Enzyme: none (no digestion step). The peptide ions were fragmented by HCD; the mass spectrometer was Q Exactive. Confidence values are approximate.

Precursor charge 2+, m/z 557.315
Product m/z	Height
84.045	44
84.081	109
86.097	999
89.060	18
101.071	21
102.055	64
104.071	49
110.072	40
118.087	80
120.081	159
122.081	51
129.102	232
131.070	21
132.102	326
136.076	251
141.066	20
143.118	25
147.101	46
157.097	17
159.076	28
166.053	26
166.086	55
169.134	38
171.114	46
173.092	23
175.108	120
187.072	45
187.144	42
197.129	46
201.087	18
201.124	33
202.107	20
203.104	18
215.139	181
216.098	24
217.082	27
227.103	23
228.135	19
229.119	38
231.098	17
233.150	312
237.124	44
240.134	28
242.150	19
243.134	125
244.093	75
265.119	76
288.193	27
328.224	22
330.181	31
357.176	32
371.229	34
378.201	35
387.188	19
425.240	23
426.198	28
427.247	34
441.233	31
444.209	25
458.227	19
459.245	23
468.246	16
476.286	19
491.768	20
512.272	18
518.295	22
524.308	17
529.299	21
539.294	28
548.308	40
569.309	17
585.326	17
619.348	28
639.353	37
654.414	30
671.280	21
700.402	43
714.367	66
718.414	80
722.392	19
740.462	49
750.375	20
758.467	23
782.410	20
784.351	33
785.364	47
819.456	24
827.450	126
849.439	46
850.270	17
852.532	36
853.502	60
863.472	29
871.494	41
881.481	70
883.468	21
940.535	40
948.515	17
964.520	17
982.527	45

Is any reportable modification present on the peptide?
No modification to report.

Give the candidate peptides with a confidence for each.
  LEKFTVYTL: very high

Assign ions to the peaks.
86.097	Imm-L/I
132.102	y1
233.150	y2
136.076	Imm-Y
215.139	a2
120.081	Imm-F
243.134	b2
84.081	Imm-K-NH3
718.414	b6
265.119	internal YT
881.481	b7
102.055	Imm-E
982.527	b8
237.124	internal YT-CO
84.045	Imm-E-H2O
700.402	b6-H2O
871.494	y7
548.308	parent-H2O^2+
378.201	y3-H2O
427.247	y7-H2O^2+
371.229	b3
201.124	internal TV
863.472	b7-H2O
619.348	b5
518.295	b4
491.768	b8^2+
476.286	internal KFTV
964.520	b8-H2O

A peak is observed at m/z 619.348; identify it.
m/z: 619.348 | Ion: b5 | Description: the first 5 residues (LEKFT), charge 1+

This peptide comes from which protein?
ATPase family AAA domain-containing protein 2 (ATAD2, Q6PL18), residues 817 to 825.